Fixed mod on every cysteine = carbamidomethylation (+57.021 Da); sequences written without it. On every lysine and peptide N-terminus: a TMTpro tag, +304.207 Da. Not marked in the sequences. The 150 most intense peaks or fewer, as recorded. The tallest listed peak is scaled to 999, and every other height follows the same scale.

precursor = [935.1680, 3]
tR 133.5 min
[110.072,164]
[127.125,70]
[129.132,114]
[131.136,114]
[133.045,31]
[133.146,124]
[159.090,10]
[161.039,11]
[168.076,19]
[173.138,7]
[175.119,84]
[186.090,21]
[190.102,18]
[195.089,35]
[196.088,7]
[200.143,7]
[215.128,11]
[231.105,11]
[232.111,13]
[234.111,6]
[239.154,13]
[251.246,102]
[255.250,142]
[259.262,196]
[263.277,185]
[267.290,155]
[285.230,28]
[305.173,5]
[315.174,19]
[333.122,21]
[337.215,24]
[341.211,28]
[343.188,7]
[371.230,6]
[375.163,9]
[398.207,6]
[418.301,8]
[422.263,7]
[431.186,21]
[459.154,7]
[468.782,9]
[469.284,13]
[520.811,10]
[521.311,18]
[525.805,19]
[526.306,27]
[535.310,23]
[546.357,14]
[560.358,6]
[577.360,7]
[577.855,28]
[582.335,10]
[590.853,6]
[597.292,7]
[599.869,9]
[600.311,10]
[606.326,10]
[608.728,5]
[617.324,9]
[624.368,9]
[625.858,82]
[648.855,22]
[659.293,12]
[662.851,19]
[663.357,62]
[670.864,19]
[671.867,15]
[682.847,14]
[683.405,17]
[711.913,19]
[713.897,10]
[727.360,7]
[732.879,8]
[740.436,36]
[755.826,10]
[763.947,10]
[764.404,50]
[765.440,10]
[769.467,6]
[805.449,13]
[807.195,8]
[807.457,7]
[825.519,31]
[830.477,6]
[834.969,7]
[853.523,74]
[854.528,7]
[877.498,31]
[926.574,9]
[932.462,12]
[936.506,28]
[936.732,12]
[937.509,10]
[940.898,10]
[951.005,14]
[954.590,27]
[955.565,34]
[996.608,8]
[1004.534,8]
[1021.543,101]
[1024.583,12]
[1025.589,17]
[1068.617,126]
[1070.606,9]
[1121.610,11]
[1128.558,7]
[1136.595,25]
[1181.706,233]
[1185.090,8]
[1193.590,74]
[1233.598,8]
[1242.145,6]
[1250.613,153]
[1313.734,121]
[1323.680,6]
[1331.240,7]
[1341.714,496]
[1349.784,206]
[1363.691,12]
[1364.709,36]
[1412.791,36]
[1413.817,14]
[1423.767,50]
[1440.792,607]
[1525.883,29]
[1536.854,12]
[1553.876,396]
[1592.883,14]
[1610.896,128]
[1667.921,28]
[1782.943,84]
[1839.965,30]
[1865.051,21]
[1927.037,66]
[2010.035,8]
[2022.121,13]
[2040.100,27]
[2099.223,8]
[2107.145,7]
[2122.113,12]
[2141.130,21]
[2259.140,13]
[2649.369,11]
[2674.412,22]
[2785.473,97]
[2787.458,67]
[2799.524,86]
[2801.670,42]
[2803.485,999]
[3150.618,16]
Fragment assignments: Imm-H at 110.072, reporter ion at 127.125, reporter ion at 129.132, reporter ion at 131.136, reporter ion at 133.146, y1 at 175.119, HG internal at 195.089, b1 at 418.301, b6-H2O^2 at 468.782, b7-H2O^2 at 525.805, b2 at 546.357, y12^2 at 597.292, b9-NH3^2 at 662.851, y6 at 663.357, b4 at 740.436, y7 at 764.404, b5 at 853.523, b5 iso1 at 854.528, y8 at 877.498, y10 at 1021.543, b7 at 1068.617, b8 at 1181.706, y23-NH3^2 at 1185.090, y12 at 1193.590, y13-NH3 at 1233.598, y13 at 1250.613, a9 at 1313.734, b9 at 1341.714, y14 at 1363.691, a10 at 1412.791, b10-NH3 at 1423.767, b10 at 1440.792, a11 at 1525.883, b11-NH3 at 1536.854, b11 at 1553.876, b12-H2O at 1592.883, b12 at 1610.896, b13 at 1667.921, b14 at 1782.943, b15 at 1839.965, b17 at 2040.100, b18 at 2141.130, prec at 2803.485
Plausible peptides:
* LQHGITNLCVIGGDGSLTGANVFR [99%]
PTMs: only the fixed ones; Formula: C115[13C]7H200N34[15N]2O37S; Calculated monoisotopic mass: 2802.4771 Da; Precursor error: +1.8 ppm; Backbone bonds with an ion: 17 of 23; Neutral mass: 2802.482 Da; Specificity: one end was not made by the enzyme; Order not shown by the fragments: H3-G4, T6-N7, G19-F23

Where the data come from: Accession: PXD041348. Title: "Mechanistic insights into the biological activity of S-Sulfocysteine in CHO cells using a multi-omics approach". The sample analysed here came from Cricetulus griseus. The sample: run type: fraction series; strain: CHO-K1 GS; material: cells; extract: tryptic peptides, high pH reversed-phase fraction; fraction: fraction 4. The proteins had been digested by trypsin. Mass spectrometer: timsTOF Pro.